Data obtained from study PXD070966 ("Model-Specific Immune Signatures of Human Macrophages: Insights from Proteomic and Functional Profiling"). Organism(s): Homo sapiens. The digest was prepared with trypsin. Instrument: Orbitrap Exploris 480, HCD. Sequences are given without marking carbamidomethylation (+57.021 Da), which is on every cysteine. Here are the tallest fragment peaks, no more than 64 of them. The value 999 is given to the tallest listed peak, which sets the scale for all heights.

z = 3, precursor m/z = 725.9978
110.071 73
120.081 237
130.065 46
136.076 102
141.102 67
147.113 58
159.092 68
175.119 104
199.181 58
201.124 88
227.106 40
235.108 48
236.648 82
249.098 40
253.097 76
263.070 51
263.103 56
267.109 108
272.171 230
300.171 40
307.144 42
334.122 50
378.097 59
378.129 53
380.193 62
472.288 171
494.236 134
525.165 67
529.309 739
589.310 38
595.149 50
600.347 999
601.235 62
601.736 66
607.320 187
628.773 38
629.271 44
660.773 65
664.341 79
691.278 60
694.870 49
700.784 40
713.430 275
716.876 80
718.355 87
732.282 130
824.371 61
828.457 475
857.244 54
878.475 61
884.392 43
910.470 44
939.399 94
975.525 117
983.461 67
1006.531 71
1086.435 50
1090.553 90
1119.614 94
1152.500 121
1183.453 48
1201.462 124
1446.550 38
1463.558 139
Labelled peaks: 175.119 is y1, 472.288 is y4, 236.648 is y4^2, 529.309 is y5, 600.347 is y6, 713.430 is y7, 828.457 is y8, 975.525 is y9, 1090.553 is y10, 267.109 is b2, 380.193 is b3, 494.236 is b4, 607.320 is b5, 664.341 is b6, 824.371 is b7, 939.399 is b8, 1086.435 is b9, 1201.462 is b10, 601.235 is b10^2, 1463.558 is b12, 732.282 is b12^2, 249.098 is b2-H2O, 589.310 is b5-H2O, 1183.453 is b10-H2O, 201.124 is internal SI, 235.108 is internal DF-CO, 263.070 is internal DM(+15.99), 263.103 is internal DF, 378.097 is internal DM(+15.99)D, 378.129 is internal DFD, 525.165 is internal DM(+15.99)DF, 110.071 is imm(H), 120.081 is imm(F), 601.736 is b10^2 isotope
First choice: EHINLGCDM(+15.99)DFDIAGPSIR, probability 0.99
Modified residues: oxidation on M9
Formula: C91H142N26O32S2
Precursor mass error: -0.4 ppm
Intensity explained: 72%
Cleavages seen: 15 of 18
Taxon: Homo sapiens
Neutral mass: 2174.972 Da